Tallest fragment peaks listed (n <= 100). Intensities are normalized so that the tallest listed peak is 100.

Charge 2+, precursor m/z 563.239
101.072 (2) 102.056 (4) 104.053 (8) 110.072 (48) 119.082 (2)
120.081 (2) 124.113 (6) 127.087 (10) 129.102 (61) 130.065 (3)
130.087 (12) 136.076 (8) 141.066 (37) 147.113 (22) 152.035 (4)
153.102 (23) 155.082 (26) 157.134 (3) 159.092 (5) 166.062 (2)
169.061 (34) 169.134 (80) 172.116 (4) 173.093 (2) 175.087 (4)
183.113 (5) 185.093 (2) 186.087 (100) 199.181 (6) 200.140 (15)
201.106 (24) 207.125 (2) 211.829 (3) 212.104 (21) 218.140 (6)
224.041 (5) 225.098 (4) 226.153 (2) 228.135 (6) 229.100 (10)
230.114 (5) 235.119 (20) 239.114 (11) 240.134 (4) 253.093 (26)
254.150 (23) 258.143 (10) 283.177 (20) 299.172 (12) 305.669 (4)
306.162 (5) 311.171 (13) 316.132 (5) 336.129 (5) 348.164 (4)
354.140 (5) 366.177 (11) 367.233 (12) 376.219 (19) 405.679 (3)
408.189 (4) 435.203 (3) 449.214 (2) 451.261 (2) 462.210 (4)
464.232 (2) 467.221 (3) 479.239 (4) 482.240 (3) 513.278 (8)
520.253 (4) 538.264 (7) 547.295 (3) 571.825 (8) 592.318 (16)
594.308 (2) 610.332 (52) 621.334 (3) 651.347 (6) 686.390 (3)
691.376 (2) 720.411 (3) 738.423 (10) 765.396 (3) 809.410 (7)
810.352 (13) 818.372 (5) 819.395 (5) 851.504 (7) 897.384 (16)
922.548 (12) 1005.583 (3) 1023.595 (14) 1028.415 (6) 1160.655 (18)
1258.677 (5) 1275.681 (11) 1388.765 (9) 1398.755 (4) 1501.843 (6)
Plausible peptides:
1. PMSPYDEMR (45%)
Peak annotations:
201.106 → a2
897.384 → y7
810.352 → y6
229.100 → b2
136.076 → Imm-Y
104.053 → Imm-M
1028.415 → y8
316.132 → b3
306.162 → y2
102.056 → Imm-E
435.203 → y3
405.679 → y6^2+

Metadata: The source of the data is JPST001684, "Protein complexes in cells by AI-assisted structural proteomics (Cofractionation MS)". Species of origin: Bacillus subtilis subsp. subtilis str. 168. Sample conditions: strain: 168. Digestion: trypsin. Run on Q Exactive.